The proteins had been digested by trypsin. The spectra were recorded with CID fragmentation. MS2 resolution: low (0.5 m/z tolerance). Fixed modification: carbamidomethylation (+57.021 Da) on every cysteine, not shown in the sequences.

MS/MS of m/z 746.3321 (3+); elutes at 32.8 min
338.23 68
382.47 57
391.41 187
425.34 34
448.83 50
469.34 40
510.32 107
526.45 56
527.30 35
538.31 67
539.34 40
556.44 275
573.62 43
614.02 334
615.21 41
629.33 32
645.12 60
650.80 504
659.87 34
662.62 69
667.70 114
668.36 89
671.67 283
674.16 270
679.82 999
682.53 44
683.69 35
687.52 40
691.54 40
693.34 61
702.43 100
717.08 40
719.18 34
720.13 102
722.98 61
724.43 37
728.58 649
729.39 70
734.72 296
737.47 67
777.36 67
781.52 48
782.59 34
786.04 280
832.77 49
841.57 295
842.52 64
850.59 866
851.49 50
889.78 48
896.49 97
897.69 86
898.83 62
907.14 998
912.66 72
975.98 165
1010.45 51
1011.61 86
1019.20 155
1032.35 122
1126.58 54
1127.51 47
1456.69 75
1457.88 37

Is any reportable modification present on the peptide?
No, there is none to report.

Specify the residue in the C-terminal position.
The residue is arginine (R).

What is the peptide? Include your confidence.
AESHLENDDDNTDIHRAER
Posterior probability: 99%
Competing matches: n/a

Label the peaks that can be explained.
391.41 = b7++ or y6++, 425.34 = b4, 510.32 = a5, 538.31 = b5, 556.44 = y9++, 614.02 = y10++, 650.80 = y16+++, 668.36 = y5, 671.67 = y11++ or b12++, 679.82 = y17+++, 720.13 = b13-H2O++ or y12-H2O++, 728.58 = b13++ or y12++, 841.57 = y14-H2O++, 850.59 = y14++, 896.49 = y7 or b8, 907.14 = y15++, 1011.61 = b9, 1019.20 = y17++, 1032.35 = b18++, 1126.58 = b10, 1127.51 = b10 isotope

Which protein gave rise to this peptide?
ATP synthase epsilon chain (atpC, A6QIU6), residues 101 to 119.

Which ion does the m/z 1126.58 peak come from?
m/z 1126.58 = b10; the first 10 residues (AESHLENDDD), charge 1+.